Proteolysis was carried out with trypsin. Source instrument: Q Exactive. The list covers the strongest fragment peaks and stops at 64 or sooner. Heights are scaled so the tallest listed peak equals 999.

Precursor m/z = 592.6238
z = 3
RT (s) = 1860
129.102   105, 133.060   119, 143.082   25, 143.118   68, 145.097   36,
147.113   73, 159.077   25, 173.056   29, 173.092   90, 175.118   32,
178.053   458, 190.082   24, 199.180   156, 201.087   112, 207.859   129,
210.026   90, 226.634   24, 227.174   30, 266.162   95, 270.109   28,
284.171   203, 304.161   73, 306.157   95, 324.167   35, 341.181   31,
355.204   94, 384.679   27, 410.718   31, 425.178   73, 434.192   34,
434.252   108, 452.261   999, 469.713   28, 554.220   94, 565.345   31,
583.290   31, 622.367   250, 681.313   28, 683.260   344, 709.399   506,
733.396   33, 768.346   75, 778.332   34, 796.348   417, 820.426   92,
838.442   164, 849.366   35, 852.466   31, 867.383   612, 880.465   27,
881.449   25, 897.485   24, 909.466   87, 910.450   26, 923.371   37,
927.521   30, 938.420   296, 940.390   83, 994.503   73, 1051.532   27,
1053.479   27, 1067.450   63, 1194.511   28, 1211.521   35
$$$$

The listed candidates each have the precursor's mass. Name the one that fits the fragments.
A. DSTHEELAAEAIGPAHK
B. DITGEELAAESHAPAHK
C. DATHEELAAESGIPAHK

C = DATHEELAAESGIPAHK.

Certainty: 0.99
Ions assigned:
ion	m/z
y1	147.113
y2	284.171
y4	452.261
y4++	226.634
y5	565.345
y6	622.367
y7	709.399
y8	838.442
b4	425.178
b5	554.220
b6	683.260
b7	796.348
b8	867.383
b8++	434.192
b9	938.420
b9++	469.713
b12	1211.521
y1-H2O	129.102
y2-H2O	266.162
y4-H2O	434.252
y8-H2O	820.426
y8-H2O++	410.718
b3-H2O	270.109
b7-H2O	778.332
b8-H2O	849.366
a2	159.077
a7	768.346
AA internal	143.082
AT-CO internal	145.097
AT internal	173.092
AE internal	201.087
PAH internal	306.157